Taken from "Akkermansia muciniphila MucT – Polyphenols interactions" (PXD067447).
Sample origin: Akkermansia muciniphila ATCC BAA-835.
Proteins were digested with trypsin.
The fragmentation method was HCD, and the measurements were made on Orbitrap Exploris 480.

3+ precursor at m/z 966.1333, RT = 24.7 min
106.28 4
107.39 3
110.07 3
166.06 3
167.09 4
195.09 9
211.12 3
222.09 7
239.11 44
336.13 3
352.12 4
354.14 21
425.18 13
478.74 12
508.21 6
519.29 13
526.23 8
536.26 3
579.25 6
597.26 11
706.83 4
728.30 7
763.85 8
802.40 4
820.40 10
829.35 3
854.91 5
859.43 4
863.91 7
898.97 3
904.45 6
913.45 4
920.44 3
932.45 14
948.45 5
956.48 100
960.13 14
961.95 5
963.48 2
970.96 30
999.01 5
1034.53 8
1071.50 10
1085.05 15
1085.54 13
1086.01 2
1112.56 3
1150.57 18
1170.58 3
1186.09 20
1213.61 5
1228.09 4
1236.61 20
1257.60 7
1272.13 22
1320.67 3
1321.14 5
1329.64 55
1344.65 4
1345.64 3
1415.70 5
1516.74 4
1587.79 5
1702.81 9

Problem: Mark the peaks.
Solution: 110.07 H immonium, 211.12 a2+, 239.11 b2+, 336.13 b3-H2O+, 354.14 b3+, 425.18 b4+, 478.74 y10++, 508.21 b5-H2O+, 519.29 y5+, 526.23 b5+, 536.26 y11++, 579.25 b6-H2O+, 597.26 b6+, 706.83 b14++, 728.30 b7+, 763.85 b15++, 802.40 y8+, 820.40 b16++, 829.35 b8+, 854.91 b17-H2O++, 859.43 y9+, 863.91 b17++, 898.97 y18++, 904.45 b18-H2O++, 913.45 b18++, 932.45 y28+++, 956.48 y10+, 960.13 precursor-H2O+++, 961.95 b19-H2O++, 963.48 y19++, 970.96 b19++, 999.01 y20++, 1034.53 y21++, 1071.50 y11+, 1085.05 y22++, 1150.57 y23++, 1170.58 y12+, 1186.09 y24++, 1228.09 y25-NH3++, 1236.61 y25++, 1257.60 y13+, 1272.13 y26++, 1321.14 y27-NH3++, 1329.64 y27++

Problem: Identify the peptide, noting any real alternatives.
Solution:
1. THDATAMTAAERGVNISVDPGPADSVSAR (99%)